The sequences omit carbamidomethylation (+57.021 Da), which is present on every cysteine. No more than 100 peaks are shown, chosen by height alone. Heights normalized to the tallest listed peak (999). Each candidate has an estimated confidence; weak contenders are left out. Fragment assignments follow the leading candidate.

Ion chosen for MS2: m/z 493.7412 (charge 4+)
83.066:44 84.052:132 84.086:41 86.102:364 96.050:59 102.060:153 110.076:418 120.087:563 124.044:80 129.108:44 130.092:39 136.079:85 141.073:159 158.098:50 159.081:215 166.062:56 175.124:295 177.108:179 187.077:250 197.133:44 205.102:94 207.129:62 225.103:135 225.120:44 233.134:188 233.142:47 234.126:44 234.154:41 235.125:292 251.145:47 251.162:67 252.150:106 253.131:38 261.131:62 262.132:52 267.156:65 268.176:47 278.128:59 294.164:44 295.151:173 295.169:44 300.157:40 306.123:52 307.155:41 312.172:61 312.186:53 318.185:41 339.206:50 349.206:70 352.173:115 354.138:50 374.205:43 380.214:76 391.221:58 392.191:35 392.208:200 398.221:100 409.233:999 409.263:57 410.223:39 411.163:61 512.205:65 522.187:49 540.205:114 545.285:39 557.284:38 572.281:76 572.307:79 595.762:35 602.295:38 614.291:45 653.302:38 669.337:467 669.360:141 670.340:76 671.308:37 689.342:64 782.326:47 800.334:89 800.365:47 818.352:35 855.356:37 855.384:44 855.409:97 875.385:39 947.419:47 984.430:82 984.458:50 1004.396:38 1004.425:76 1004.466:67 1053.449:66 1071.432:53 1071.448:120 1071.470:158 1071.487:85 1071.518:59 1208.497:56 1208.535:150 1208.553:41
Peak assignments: 175.124 -> y1 +R, 312.172 -> y2 +H, 409.233 -> y3 +P, 572.281 -> y4 +Y, 669.337 -> y5 +P, 855.409 -> y7 +GE, 984.458 -> y8 +E, 1071.487 -> y9 +S, 1208.553 -> y10 +H, 187.077 -> b2 +GE, 300.157 -> b3 +L, 158.098 -> y1-NH3, 294.164 -> y2-H2O, 295.151 -> y2-NH3, 391.221 -> y3-H2O, 392.208 -> y3-NH3, 278.128 -> y4-NH3 2+, 1053.449 -> y9-H2O, 595.762 -> y10-H2O 2+, 159.081 -> a2, 318.185 -> internal LGF, 354.138 -> internal HSE, 398.221 -> internal FIH, 411.163 -> internal HSEG, 545.285 -> internal FFIH, 136.079 -> imm(Y), 670.340 -> y5 isotope
Peptide candidates:
  GELGFFIHSEGEPYPHR (confidence 0.99)
Calculated mass: 1970.9275 Da
Mass error: +4.1 ppm
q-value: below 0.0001
Protein match: NADH-quinone oxidoreductase subunit D (nuoD, O25853)
Species: Helicobacter pylori
Precursor neutral mass: 1970.936 Da
Order not shown by the fragments: G1-E2, G4-I7, G11-E12

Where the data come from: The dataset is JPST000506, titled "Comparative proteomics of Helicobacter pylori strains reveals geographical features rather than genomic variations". Experimental condition: organism: Helicobacter pylori. Proteins were proteolysed with trypsin.